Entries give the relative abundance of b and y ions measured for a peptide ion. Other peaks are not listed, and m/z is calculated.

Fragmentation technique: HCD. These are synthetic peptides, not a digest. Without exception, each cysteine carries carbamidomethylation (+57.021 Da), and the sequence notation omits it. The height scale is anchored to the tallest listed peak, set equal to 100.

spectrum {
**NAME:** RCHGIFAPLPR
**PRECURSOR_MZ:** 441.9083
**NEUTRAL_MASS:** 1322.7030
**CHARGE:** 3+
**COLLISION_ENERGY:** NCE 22
Peak m/z  I  ion
159.07  1  b2++
227.60  5  b3++
241.66  32  y4++
256.11  21  b4++
272.17  5  y2+
277.18  8  y5++
312.66  48  b5++
317.14  1  b2+
350.71  5  y6++
385.26  2  y3+
386.19  72  b6++
407.25  1  y7++
421.71  59  b7++
454.20  7  b3+
470.23  1  b8++
482.31  100  y4+
504.29  1  y9++
511.22  24  b4+
526.78  1  b9++
553.35  28  y5+
584.31  19  y10++
624.30  24  b5+
700.41  47  y6+
771.37  6  b6+
813.50  2  y7+
842.41  8  b7+
870.52  1  y8+
}

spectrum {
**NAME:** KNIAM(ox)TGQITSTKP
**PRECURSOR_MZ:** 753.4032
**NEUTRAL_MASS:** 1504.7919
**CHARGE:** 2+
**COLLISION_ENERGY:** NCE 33
Peak m/z  I  ion
116.07  50  y1+
243.15  30  b2+
244.17  63  y2+
345.21  10  y3+
356.23  51  b3+
427.27  30  b4+
430.72  16  b8++
432.25  20  y4+
487.26  18  b9++
533.29  26  y5+
537.78  36  b10++
574.30  23  b5+
646.38  9  y6+
675.35  19  b6+
695.87  10  b13++
732.37  21  b7+
831.46  17  y8+
860.43  100  b8+
932.50  19  y9+
973.51  59  b9+
1074.56  50  b10+
1079.54  18  y10+
1150.58  32  y11+
1161.59  27  b11+
1262.64  29  b12+
1263.66  28  y12+
}

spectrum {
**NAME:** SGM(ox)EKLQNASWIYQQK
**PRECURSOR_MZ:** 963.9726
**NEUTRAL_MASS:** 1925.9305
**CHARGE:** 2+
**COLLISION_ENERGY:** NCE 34
Peak m/z  I  ion
145.06  2  b2+
147.11  20  y1+
275.17  41  y2+
292.10  31  b3+
403.23  24  y3+
421.14  24  b4+
488.23  5  b9++
566.29  100  y4+
662.32  24  b6+
679.38  32  y5+
753.91  7  y12++
790.38  14  b7+
818.43  4  y13++
865.46  19  y6+
904.42  5  b8+
952.49  24  y7+
975.46  11  b9+
1023.53  15  y8+
1062.49  16  b10+
1137.57  29  y9+
1248.57  29  b11+
1265.63  18  y10+
1378.71  24  y11+
}

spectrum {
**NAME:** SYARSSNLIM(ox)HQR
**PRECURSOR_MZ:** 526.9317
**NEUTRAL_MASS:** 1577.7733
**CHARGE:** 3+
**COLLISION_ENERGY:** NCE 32
Peak m/z  I  ion
175.12  19  y1+
220.62  10  y3++
251.10  10  b2+
303.18  34  y2+
440.22  52  b8++
587.27  83  y4+
664.85  12  y11++
700.36  14  y5+
766.35  100  b7+
879.43  98  b8+
992.52  10  b9+
}

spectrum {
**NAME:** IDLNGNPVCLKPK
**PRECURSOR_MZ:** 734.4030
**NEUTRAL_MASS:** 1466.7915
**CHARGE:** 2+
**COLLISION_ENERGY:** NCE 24
Peak m/z  I  ion
147.11  29  y1+
229.12  13  b2+
244.17  52  y2+
372.26  19  y3+
563.81  22  y10++
620.35  100  y11++
627.31  24  b6+
645.38  12  y5+
677.86  29  y12++
841.50  80  y7+
955.54  14  y8+
1012.56  31  y9+
1096.55  12  b10+
1126.60  21  y10+
1224.64  28  b11+
}

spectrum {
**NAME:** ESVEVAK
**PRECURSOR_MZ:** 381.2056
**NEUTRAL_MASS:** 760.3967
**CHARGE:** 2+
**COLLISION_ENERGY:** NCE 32
Peak m/z  I  ion
147.11  74  y1+
218.15  100  y2+
316.15  5  b3+
317.22  58  y3+
446.26  85  y4+
545.33  34  y5+
632.36  13  y6+
}

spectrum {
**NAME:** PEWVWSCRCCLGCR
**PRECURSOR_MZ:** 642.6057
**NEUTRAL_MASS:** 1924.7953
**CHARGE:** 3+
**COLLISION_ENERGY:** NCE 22
Peak m/z  I  ion
175.12  1  y1+
227.10  45  b2+
392.17  2  y3+
413.18  19  b3+
491.21  2  y7++
505.26  1  y4+
512.25  12  b4+
551.25  1  b8++
571.23  6  y8++
614.74  18  y9++
631.27  1  b9++
698.33  4  b5+
707.78  61  y10++
711.28  1  b10++
757.32  38  y11++
767.82  1  b11++
850.36  100  y12++
914.88  26  y13++
}

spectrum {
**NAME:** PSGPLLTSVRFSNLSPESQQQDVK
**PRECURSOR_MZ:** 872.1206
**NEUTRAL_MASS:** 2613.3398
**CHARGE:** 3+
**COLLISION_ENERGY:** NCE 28
Peak m/z  I  ion
147.11  14  y1+
185.09  35  b2+
242.11  22  b3+
246.18  31  y2+
339.17  4  b4+
361.21  6  y3+
452.25  18  b5+
489.27  6  y4+
504.80  3  b10++
529.76  39  y9++
565.33  35  b6+
573.28  8  y10++
617.33  4  y5+
621.85  5  b12++
666.38  4  b7+
678.87  13  b13++
735.41  21  b14++
745.38  3  y6+
778.93  38  b15++
832.42  17  y7+
881.94  7  y15++
891.97  7  b17++
931.47  6  y16++
961.46  5  y8+
974.99  30  y17++
999.52  4  b19++
1025.51  100  y18++
1058.51  76  y9+
1063.55  6  b20++
1082.06  41  y19++
1138.60  10  y20++
1145.54  21  y10+
1185.09  12  b22++
1187.12  29  y21++
1215.63  47  y22++
1258.63  4  y11+
1259.15  52  y23++
1556.84  7  b15+
}

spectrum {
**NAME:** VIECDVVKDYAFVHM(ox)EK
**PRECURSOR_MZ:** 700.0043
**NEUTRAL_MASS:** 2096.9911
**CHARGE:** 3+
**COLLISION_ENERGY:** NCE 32
Peak m/z  I  ion
147.11  14  y1+
213.16  100  b2+
276.16  8  y2+
330.16  9  y5++
423.19  46  y3+
560.25  68  y4+
642.31  10  y10++
659.32  37  y5+
691.84  29  y11++
741.38  27  y12++
798.89  26  y13++
806.39  37  y6+
878.91  10  y14++
911.93  96  b15++
943.43  65  y15++
1040.49  11  y8+
1058.52  14  b9+
1283.61  12  y10+
}

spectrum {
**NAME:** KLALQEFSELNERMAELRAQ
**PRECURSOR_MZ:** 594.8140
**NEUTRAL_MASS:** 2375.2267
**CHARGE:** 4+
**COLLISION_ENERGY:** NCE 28
Peak m/z  I  ion
147.08  100  y1+
218.11  10  y2+
242.19  6  b2+
426.31  7  b4+
444.23  4  y11+++
487.30  5  y4+
552.28  7  y9++
580.32  6  b10++
609.31  24  y10++
637.34  5  b11++
665.85  27  y11++
683.41  21  b6+
687.38  6  y6+
730.37  27  y12++
773.89  53  y13++
847.42  21  y14++
911.94  6  y15++
}